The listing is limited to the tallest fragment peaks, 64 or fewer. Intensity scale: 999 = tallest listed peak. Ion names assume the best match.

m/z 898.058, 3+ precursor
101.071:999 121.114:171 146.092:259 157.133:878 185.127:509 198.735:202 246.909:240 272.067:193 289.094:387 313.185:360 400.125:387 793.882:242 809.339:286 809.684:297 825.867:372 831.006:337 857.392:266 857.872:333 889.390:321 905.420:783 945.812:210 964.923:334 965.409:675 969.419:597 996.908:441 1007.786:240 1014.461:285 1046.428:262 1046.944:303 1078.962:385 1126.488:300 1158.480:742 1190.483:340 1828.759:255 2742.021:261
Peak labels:
y8+: 969.419
y14++: 857.872
y16++ +YD: 996.908
y19++ +C[Carbamidomethyl]QV: 1190.483
b2+ +LA: 185.127
b3+ +Q: 313.185
y8-CH4SO+: 905.420
y14-CH4SO++: 825.867
y19-CH4SO++: 1158.480
a2+: 157.133
imm(Q): 101.071
Peptide matches:
1. LAQC[Carbamidomethyl]QVYDM[Oxidation]RPETDPQSM[Oxidation]FGMR, probability 0.40
2. LAQC[Carbamidomethyl]QVYDM[Oxidation]RPETDPQSMFGM[Oxidation]R, probability 0.20
3. none of these, probability 0.40
Observed mass: 2691.152 Da

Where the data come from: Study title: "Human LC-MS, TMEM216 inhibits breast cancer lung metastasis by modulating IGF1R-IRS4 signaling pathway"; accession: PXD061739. The sample derives from Homo sapiens. The sample: strain: 293FT; material: cells; genotype: Flag-TMEM216 expression; treatment: Flag pull-down, bait TMEM216; extract: anti-Flag affinity eluate, SDS-PAGE gel band. Cleaved with trypsin. Instrument and fragmentation method: Q Exactive, HCD.